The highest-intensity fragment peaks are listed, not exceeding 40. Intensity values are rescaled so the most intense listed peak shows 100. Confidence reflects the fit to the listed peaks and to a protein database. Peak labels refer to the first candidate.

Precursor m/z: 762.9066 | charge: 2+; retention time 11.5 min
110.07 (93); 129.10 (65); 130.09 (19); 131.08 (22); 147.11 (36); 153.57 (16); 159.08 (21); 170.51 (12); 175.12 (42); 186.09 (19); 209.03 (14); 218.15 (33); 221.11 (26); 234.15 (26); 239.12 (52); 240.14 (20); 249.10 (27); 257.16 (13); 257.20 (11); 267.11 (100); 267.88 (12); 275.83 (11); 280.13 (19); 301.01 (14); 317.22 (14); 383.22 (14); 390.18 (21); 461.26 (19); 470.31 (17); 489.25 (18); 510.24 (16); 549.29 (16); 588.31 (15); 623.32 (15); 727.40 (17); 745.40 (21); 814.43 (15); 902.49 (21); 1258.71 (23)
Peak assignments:
147.11,y(1)
218.15,y(2)
317.22,y(3)
902.49,y(9)
1258.71,y(12)
267.11,b(2)
510.24,b(4)
623.32,b(5)
129.10,y(1)-H2O
130.09,y(1)-NH3
249.10,b(2)-H2O
239.12,a(2)
131.08,internal SA-CO
159.08,internal SA
110.07,imm H
Rank 1: HEKDIGLSAEQVAK
Confidence: 90%
Mods: none
Elemental formula: C65H109N19O23
Monoisotopic mass: 1523.7944 Da
Mass error: +2.8 ppm
Backbone bonds with an ion: 6 of 13
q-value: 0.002
Protein match: Periplasmic heavy metal sensor (NITMOv2_3763, A0A0K2GH25)
Position in protein: 68-81
Species: Nitrospira moscoviensis
Precursor neutral mass: 1523.799 Da

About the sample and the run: Species of origin: Nitrospira moscoviensis. Experimental condition: strain: M-1; genome: NZ_CP011801.1; material: cells; medium: NOB mineral salts medium with nitrite; setting: membrane bioreactor, steady state; extract: membrane protein fraction (DDM solubilised). Proteins were cut into peptides with trypsin. The data come from Q Exactive.